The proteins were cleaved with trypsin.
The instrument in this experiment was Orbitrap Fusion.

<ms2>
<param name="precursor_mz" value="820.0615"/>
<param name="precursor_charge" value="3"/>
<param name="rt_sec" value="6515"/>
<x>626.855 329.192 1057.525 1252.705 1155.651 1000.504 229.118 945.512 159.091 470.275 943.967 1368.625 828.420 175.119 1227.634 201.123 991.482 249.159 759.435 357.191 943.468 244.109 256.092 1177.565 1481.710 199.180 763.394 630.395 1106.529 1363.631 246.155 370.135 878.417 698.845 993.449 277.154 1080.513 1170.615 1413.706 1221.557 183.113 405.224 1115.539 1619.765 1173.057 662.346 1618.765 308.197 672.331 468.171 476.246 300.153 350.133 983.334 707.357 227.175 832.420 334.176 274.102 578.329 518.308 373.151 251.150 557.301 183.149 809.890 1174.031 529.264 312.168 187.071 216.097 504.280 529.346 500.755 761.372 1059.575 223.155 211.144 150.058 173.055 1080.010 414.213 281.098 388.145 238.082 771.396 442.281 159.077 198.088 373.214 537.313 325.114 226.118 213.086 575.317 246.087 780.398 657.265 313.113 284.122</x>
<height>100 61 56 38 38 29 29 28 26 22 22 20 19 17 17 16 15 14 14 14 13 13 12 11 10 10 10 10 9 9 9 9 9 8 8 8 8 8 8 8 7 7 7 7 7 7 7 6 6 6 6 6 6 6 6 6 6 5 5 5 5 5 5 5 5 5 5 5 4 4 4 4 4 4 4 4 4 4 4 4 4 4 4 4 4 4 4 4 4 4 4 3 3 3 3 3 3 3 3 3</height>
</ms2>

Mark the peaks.
175.119 y(1); 198.088 int AGS-H2O; 201.123 a(2); 216.097 int AGS; 229.118 b(2); 246.155 y(2); 256.092 int GSE-H2O; 274.102 int GSE; 284.122 int EPG; 300.153 b(3); 357.191 y(3)-H2O; 405.224 int PGIH; 476.246 y(4); 518.308 int PGIHI; 557.301 y(5)-H2O; 575.317 y(5); 662.346 y(6); 763.394 y(7); 809.890 y(14)²⁺; 878.417 y(8); 943.468 y(17)²⁺; 943.967 y(17)²⁺+i; 993.449 y(9); 1080.010 y(20)²⁺; 1080.513 y(20)²⁺+i; 1106.529 y(10); 1115.539 y(21)²⁺; 1173.057 y(22)²⁺; 1221.557 y(11); 1368.625 y(12); 1481.710 y(13); 1618.765 y(14); 1619.765 y(14)+i

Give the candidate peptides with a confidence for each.
IDAGSEPGIHIFDLDDTSVTEAR - secure
Apparently also in the isolation window: LYGEWYGVDLDPGR, 2+, precursor 820.39. Ions: 277.154 b(2); 329.192 y(3); 334.176 b(3); 672.331 y(6); 771.396 y(7); 828.420 y(8); 991.482 y(9); 1177.565 y(10); 1363.631 y(12)